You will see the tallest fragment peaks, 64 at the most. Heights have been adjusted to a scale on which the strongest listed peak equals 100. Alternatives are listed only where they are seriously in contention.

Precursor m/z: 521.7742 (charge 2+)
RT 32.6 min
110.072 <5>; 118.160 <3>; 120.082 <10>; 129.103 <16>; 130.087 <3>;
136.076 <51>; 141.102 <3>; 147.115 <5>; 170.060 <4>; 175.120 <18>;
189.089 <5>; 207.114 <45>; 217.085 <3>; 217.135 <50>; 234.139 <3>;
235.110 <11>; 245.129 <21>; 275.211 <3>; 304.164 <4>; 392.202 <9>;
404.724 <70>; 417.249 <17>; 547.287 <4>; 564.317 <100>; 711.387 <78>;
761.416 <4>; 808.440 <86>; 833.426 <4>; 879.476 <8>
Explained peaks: 120.082: immonium F; 136.076: immonium Y; 175.120: y1; 207.114: a2; 217.135: int PF-28; 235.110: b2; 245.129: int PF; 304.164: y2; 392.202: int PFF; 404.724: y6^2+; 417.249: y3; 547.287: y4-17; 564.317: y4; 711.387: y5; 808.440: y6; 879.476: y7
Peptide: YAPFFIER
Conf.: secure, 99%
Calculated mass: 1041.5284 Da
Error: +5.3 ppm
Explained intensity: 90%
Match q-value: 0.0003
Neutral mass: 1041.534 Da
Stretches of unproven order: none

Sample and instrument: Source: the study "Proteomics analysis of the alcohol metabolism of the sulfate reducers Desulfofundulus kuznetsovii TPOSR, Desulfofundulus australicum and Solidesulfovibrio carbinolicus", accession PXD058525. Conditions of this sample: material: cells; genotype: wild type; treatment: electron donor: methanol; dose: 20 mM; medium: sulfate basal medium with cobalt and vitamin B12; time: mid-exponential phase. Protein digestion was performed with trypsin. The measurements used Orbitrap Exploris 480 as the mass spectrometer and HCD for fragmentation.